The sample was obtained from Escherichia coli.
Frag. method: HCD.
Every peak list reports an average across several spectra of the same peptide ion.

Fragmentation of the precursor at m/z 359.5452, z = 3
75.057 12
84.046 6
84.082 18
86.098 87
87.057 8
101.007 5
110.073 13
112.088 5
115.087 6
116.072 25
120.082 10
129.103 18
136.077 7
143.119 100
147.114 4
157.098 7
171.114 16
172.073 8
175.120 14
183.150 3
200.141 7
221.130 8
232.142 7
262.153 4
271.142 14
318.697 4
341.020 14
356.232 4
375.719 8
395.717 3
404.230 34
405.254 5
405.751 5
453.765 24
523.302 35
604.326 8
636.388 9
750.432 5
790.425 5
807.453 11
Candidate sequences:
1. GIVGNIYKGR - 99%
PTMs: none | Chemical formula: C48H81N15O13 | Theoretical neutral mass: 1075.6138 Da | Share of listed intensity explained: 78% | Order taken from the database: G1-I2, Y7-K8
Identified fragments: 143.12 (a2); 86.10 (imm L/I); 523.30 (y4); 404.23 (y7++); 453.77 (y8++); 129.10 (internal-VG-CO); 84.08 (imm K-NH3); 171.11 (b2); 175.12 (y1); 271.14 (internal-VGN); 807.45 (y7); 636.39 (y5); 375.72 (y6++); 87.06 (imm N); 172.07 (internal-GN); 136.08 (imm Y); 157.10 (internal-VG); 232.14 (y2); 790.43 (y7-NH3); 750.43 (y6); 112.09 (imm R-NH3); 405.25 (internal-IYK); 318.70 (y5++); 262.15 (y4++); 395.72 (y7-NH3++)